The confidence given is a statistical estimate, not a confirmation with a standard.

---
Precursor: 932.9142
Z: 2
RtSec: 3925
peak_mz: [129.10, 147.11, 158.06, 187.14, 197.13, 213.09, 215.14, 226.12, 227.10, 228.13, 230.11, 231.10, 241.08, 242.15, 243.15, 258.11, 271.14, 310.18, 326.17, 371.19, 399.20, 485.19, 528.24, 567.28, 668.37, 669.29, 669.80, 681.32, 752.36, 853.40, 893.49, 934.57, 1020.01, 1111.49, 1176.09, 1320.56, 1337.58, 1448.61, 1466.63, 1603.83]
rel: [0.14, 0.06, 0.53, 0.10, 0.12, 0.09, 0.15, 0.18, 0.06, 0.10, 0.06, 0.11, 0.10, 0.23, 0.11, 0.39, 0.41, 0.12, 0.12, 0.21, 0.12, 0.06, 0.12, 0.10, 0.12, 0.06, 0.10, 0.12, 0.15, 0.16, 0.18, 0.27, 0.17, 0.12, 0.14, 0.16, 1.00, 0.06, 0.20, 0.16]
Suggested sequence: [Carbamyl]-NIQEPEEETANQEYK, probability 99%
Modified residues: carbamylation on the N-terminus
Calculated mass: 1863.8123 Da
From protein: Palladin (PALLD, Q8WX93)
Location: 946-960
Taxon: Homo sapiens
Neutral mass: 1863.814 Da
Residues whose order the peaks leave open: P5-E6, Q12-E13
Assigned peaks: 147.11 is y1; 310.18 is y2; 567.28 is y4; 681.32 is y5; 752.36 is y6; 853.40 is y7; 1111.49 is y9; 1337.58 is y11; 669.29 is y11^2+; 1466.63 is y12; 158.06 is b1; 271.14 is b2; 399.20 is b3; 528.24 is b4; 129.10 is y1-H2O; 1320.56 is y11-NH3; 1448.61 is y12-H2O; 243.15 is a2; 213.09 is int(ET-H2O); 227.10 is int(EP); 230.11 is int(QE-CO); 231.10 is int(ET); 242.15 is int(IQ); 258.11 is int(QE); 371.19 is int(IQE); 485.19 is int(EPEE)

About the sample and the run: Organism(s): Homo sapiens. Recorded for this sample: material: saphenous vein tissue; clinical group: varicose vein; extract: 4 M guanidine hydrochloride extract. Peptides were fragmented with HCD.